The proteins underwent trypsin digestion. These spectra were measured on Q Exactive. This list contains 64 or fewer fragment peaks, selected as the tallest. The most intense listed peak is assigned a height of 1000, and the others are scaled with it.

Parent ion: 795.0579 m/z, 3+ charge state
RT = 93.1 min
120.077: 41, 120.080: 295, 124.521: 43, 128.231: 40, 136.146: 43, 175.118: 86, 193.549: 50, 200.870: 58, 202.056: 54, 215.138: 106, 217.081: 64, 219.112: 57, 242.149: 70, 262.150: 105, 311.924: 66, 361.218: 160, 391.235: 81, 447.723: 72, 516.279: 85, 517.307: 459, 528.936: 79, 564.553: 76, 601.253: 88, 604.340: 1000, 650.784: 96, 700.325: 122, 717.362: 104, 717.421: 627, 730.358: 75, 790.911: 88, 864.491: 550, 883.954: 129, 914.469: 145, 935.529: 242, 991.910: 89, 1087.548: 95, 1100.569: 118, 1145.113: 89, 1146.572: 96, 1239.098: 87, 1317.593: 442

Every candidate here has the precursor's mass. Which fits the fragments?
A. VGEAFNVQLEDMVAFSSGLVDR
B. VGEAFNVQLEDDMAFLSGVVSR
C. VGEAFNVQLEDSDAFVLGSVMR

Candidate B. A count of matched b and y ions gives 3 for A, 11 for B and 3 for C.

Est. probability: 0.99
Ion assignments: 604.340 (y6), 717.421 (y7), 864.491 (y8), 517.307 (y5), 1317.593 (b12), 120.080 (immonium F), 935.529 (y9), 361.218 (y3), 700.325 (b7-NH3), 262.150 (y2), 717.362 (b7), 1087.548 (b10), 601.253 (b6-NH3), 175.118 (y1), 242.149 (internal QL), 219.112 (internal AF)